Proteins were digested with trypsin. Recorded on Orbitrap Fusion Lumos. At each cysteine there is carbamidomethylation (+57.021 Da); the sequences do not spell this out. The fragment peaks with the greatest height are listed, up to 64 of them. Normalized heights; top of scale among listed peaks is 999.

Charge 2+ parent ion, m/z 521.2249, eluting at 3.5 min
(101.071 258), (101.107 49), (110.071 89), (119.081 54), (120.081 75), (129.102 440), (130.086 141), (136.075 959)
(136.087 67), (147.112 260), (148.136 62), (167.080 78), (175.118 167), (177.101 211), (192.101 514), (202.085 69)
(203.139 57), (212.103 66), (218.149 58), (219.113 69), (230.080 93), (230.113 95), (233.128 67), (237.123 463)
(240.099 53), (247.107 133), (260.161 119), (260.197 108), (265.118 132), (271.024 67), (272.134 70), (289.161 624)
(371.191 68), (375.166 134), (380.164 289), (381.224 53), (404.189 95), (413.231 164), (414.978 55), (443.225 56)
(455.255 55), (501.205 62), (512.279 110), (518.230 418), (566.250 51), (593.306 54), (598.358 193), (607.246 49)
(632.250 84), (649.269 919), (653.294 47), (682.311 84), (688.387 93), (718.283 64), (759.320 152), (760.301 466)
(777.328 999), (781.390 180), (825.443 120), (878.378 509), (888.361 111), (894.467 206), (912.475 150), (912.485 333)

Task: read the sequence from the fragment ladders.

The precursor has m/z 521.2249 and charge 2+, which gives a neutral mass of 1040.435 Da.

Beginning at water plus a proton (19.018), read the y ions from the C-terminus:
y1 175.118: +156.100 = R
y2 289.161: +114.043 = N
y3 404.189: +115.028 = D
y4 518.230: +114.041 = N
y5 649.269: +131.039 = M
y6 777.328: +128.059 = Q
y7 878.378: +101.050 = T
Difference between MH+ and the last y ion: 163.06 = Y

We match the spectrum to YTQMNDNR, calculated mass 1040.435 Da.

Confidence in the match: 0.99
Peak identities:
101.071 → imm. Q
136.075 → imm. Y
175.118 → y1+
212.103 → TQ-H2O internal
230.113 → TQ internal
237.123 → a2+
247.107 → b2-H2O+
265.118 → b2+
272.134 → y2-NH3+
289.161 → y2+
375.166 → b3-H2O+
380.164 → y6-H2O++
404.189 → y3+
501.205 → y4-NH3+
518.230 → y4+
632.250 → y5-NH3+
649.269 → y5+
759.320 → y6-H2O+
760.301 → y6-NH3+
777.328 → y6+
878.378 → y7+